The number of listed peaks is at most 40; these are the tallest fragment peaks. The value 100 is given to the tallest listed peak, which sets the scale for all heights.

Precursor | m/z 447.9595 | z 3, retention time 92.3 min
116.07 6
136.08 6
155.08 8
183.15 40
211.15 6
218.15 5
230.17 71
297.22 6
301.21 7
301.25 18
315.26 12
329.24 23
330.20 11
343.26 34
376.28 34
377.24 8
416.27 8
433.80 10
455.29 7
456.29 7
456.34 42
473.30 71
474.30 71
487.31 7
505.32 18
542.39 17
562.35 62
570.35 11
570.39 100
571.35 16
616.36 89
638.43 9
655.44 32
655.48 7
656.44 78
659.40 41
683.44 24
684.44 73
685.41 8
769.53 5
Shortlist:
1) [+229.1629]-LLNIPGEK[+229.1629] (99%)
Mods: a TMT 6/10/11-plex tag on the N-terminus and a TMT 6/10/11-plex tag on K8
Chemical formula: C56[13C]8H110N12[15N]2O16
Calculated mass: 1340.8433 Da
Precursor mass error: +9.9 ppm
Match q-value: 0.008
Precursor neutral mass: 1340.857 Da
Stretches of unproven order: none
Fragment assignments: cleaved tag (230.17) | a_1 (315.26) | y_4²⁺ (330.20) | b_1 (343.26) | y_1 (376.28) | b_2 (456.34) | y_2-H2O (487.31) | y_2 (505.32) | a_3 (542.39) | y_3 (562.35) | b_3 (570.39) | y_4 (659.40)

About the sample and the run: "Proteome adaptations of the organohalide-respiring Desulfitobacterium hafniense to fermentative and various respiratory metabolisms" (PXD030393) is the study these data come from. The sample was prepared from Desulfitobacterium hafniense DCB-2. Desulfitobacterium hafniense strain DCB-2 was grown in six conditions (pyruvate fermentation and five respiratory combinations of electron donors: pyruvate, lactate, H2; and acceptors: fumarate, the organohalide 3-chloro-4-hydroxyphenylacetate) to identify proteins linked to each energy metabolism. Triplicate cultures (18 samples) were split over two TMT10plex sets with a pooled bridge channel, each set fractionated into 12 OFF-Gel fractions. Sample details: strain: DCB-2; material: cells; extract: OFF-Gel peptide fraction; fraction: 07. Proteins were proteolysed with trypsin. The instrument in this experiment was Orbitrap Fusion Lumos; ions were fragmented by HCD.